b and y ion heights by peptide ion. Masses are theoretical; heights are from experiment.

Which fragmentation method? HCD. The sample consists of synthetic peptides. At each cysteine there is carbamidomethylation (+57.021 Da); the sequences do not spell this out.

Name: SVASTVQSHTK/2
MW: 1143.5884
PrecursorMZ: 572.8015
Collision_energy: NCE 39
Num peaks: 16
147.113 12 y1
187.108 100 b2
248.160 14 y2
258.145 22 b3
345.177 2 b4
350.193 4 y6++
385.219 32 y3
400.717 3 y7++
444.233 4 y8++
472.251 36 y4
479.751 2 y9++
600.310 32 y5
699.378 28 y6
800.426 23 y7
887.458 35 y8
958.495 58 y9

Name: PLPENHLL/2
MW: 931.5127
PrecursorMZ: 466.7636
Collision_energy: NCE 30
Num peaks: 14
132.102 4 y1
211.144 36 b2
245.186 3 y2
344.674 9 b6++
361.695 30 y6++
382.245 8 y3
401.216 2 b7++
418.237 3 y7++
496.288 7 y4
551.282 2 b5
625.330 5 y5
688.341 6 b6
722.383 100 y6
835.467 7 y7

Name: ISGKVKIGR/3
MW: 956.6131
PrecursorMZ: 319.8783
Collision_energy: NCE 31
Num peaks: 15
175.119 28 y1
201.123 3 b2
232.140 19 y2
237.163 1 y4++
286.698 3 y5++
345.224 41 y3
350.745 19 y6++
379.256 30 y7++
422.772 84 y8++
473.319 100 y4
485.308 1 b5
572.388 91 y5
613.403 2 b6
700.483 5 y6
757.504 2 y7

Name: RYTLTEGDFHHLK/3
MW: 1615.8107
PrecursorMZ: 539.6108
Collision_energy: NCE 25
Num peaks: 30
147.113 52 y1
260.197 38 y2
267.661 15 y4++
318.179 11 b5++
341.195 79 y5++
382.701 5 b6++
397.256 45 y3
398.709 15 y6++
411.211 4 b7++
421.219 26 b3
427.219 92 y7++
468.725 4 b8++
491.741 27 y8++
534.315 100 y4
542.265 42 y9++
610.788 41 b10++
635.351 66 b5
649.330 3 y11++
679.318 100 b11++
681.383 27 y5
730.862 4 y12++
735.860 90 b12++
764.394 49 b6
796.410 26 y6
821.415 15 b7
853.432 70 y7
936.442 74 b8
982.474 34 y8
1083.510 32 b9
1220.569 12 b10

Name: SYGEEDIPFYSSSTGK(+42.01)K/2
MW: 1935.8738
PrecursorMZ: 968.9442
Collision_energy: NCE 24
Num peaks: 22
147.113 1 y1
251.103 2 b2
308.124 2 b3
374.240 1 y3
437.167 3 b4
475.287 1 y4
562.320 2 y5
566.209 2 b5
572.288 1 y10++
649.352 3 y6
681.236 11 b6
736.384 7 y7
794.320 15 b7
843.896 2 y15++
899.447 5 y8
1046.515 3 y9
1143.568 100 y10
1201.505 1 b10
1256.652 5 y11
1371.679 5 y12
1500.722 4 y13
1686.786 1 y15

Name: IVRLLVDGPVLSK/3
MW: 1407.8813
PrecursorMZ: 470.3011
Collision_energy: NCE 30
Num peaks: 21
147.113 8 y1
213.160 8 b2
234.145 19 y2
241.676 9 b4++
272.179 25 y5++
298.218 4 b5++
300.689 7 y6++
347.229 30 y3
369.261 13 b3
446.297 14 y4
482.345 36 b4
543.350 18 y5
595.429 100 b5
598.872 15 y11++
600.372 39 y6
648.406 19 y12++
694.497 13 b6
715.398 69 y7
809.524 9 b7
814.467 12 y8
866.546 10 b8

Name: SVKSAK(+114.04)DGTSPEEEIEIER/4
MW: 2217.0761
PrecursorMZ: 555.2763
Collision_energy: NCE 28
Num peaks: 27
175.119 13 y1
187.108 6 b2
209.126 2 y3++
304.162 16 y2
315.203 2 b3
330.190 10 y5++
358.208 1 b6++
417.246 42 y3
473.272 5 b5
494.757 2 b9++
538.273 7 b10++
546.288 100 y4
558.272 2 b15+++
586.799 3 b11++
615.796 1 y10++
651.320 16 b12++
659.372 38 y5
715.410 2 b6
715.842 24 b13++
780.363 39 b14++
788.415 13 y6
830.437 4 b7
836.905 4 b15++
901.426 2 b16++
917.457 7 y7
988.506 4 b9
1075.538 11 b10

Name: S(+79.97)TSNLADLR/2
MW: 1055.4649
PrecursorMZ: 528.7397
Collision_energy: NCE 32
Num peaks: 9
175.119 7 y1
269.053 4 b2
288.203 100 y2
403.230 15 y3
474.267 47 y4
583.212 1 b5
587.351 22 y5
701.394 20 y6
788.426 13 y7

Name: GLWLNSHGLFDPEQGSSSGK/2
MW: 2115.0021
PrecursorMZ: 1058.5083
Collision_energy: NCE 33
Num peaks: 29
147.113 5 y1
204.134 12 y2
291.166 12 y3
357.192 24 b3
378.198 9 y4
465.230 7 y5
470.276 2 b4
522.252 24 y6
650.310 11 y7
671.351 2 b6
723.336 7 y14++
779.353 4 y8
808.410 11 b7
823.874 2 y16++
826.397 2 b15++
865.432 8 b8
876.406 100 y9
880.416 6 y17++
973.456 7 y18++
978.516 10 b9
991.433 13 y10
1125.584 7 b10
1138.501 10 y11
1240.611 40 b11
1251.585 6 y12
1308.607 16 y13
1445.666 6 y14
1466.706 4 b13
1532.698 2 y15

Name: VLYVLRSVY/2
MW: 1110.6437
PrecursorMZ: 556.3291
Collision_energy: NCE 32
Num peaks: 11
182.081 9 y1
213.160 29 b2
376.223 8 b3
524.283 7 y4
637.367 35 y5
736.435 35 y6
744.477 1 b6
831.509 4 b7
899.499 100 y7
930.577 4 b8
1012.583 11 y8

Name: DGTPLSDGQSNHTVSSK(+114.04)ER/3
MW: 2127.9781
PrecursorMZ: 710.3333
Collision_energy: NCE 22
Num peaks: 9
173.056 2 b2
274.103 21 b3
484.240 2 b5
720.363 2 y5
722.350 7 y12++
779.864 9 y13++
823.380 27 y14++
879.922 9 y15++
928.448 100 y16++

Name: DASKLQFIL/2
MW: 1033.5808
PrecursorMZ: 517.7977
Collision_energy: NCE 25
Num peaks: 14
132.102 19 y1
187.071 7 b2
245.186 16 y2
274.103 2 b3
322.174 3 b6++
392.254 3 y3
395.708 21 b7++
452.250 14 b8++
515.282 3 b5
643.341 20 b6
761.492 3 y6
790.409 100 b7
848.524 13 y7
903.493 28 b8

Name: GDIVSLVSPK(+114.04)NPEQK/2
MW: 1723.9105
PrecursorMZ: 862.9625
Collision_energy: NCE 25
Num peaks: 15
147.113 8 y1
286.140 14 b3
385.208 13 b4
472.240 13 b5
501.267 19 y4
585.324 12 b6
615.310 10 y5
670.862 10 y11++
684.393 19 b7
771.425 11 b8
954.500 52 y7
1041.532 100 y8
1140.601 45 y9
1253.685 12 y10
1340.717 31 y11